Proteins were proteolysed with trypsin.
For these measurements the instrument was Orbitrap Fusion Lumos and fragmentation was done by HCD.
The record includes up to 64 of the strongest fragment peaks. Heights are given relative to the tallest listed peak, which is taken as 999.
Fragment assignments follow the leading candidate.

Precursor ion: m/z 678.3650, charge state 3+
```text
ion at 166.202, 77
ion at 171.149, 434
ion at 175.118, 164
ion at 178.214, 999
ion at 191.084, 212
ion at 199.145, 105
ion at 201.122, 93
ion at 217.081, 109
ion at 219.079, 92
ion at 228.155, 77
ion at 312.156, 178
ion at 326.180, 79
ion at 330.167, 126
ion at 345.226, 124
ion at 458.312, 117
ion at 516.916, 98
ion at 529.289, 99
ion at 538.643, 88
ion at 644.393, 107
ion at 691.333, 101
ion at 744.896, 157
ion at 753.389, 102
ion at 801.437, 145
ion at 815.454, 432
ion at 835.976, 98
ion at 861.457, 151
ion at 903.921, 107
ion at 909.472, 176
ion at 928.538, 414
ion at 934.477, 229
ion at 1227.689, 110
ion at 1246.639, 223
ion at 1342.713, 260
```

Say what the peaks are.
175.118 = y1+, 345.226 = y3+, 458.312 = y4+, 644.393 = y5+, 815.454 = y7+, 928.538 = y8+, 1227.689 = y10+, 1342.713 = y11+, 753.389 = y12++, 199.145 = b2+, 744.896 = y12-NH3++, 801.437 = y13-NH3++, 909.472 = y15-NH3++, 171.149 = a2+, 217.081 = internal DT, 312.156 = internal DTL-H2O, 330.167 = internal DTL

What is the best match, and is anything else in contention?
VVDTLYDGK(gg)LGNWLAVR
Estimated confidence: firm, 99%
Other contenders: nothing close

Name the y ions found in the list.
y1, y3, y4, y5, y7, y8, y10, y11 and y12.

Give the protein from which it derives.
Tight junction protein 2 (TJP2, Q9UDY2), residues 633 to 649.

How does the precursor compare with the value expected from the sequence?
Against the calculated m/z of 678.3653, the error is -0.5 ppm.

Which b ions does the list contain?
b2.